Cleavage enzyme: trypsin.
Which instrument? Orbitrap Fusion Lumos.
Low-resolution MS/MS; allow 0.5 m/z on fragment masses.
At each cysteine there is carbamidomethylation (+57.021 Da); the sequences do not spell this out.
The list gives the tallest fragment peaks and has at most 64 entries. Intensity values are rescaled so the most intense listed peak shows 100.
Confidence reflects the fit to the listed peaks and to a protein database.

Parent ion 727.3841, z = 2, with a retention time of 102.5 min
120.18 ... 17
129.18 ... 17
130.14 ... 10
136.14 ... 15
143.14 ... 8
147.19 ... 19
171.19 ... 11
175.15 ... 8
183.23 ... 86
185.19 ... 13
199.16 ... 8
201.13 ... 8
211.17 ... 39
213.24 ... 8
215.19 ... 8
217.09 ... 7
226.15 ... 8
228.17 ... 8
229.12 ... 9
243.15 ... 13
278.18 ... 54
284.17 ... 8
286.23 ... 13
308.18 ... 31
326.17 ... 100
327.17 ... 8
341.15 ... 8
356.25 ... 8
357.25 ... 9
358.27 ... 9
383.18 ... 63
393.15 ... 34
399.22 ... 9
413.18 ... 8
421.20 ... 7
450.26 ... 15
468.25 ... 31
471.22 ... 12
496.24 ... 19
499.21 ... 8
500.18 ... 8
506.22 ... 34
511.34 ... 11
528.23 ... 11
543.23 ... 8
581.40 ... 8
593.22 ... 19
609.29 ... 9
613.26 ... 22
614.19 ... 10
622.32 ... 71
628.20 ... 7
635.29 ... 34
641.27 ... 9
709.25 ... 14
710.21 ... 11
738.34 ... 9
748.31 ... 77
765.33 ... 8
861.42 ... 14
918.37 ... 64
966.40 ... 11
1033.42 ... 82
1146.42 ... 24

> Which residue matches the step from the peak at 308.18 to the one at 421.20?
Peak-to-peak difference 113.02; matches leucine or isoleucine (L/I), residue mass 113.08.

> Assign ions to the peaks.
147.19 y1 | 278.18 y2 | 393.15 y3 | 506.22 y4 | 635.29 y5 | 748.31 y6 | 861.42 y7 | 918.37 y8 | 1033.42 y9 | 1146.42 y10 | 622.32 y11++ | 211.17 b2 | 308.18 b3 | 421.20 b4 | 593.22 b6 | 129.18 y1-H2O | 183.23 a2

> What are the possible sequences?
1) [Gln->pyro-Glu]-QVPLDGILELDMK, probability 99%

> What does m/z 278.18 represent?
Ion y2 is the peak at m/z 278.18: the last 2 residues (MK), charge 1+.

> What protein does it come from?
Uncharacterized protein (SPN3US_0127, G5DEM0), residues 128 to 140.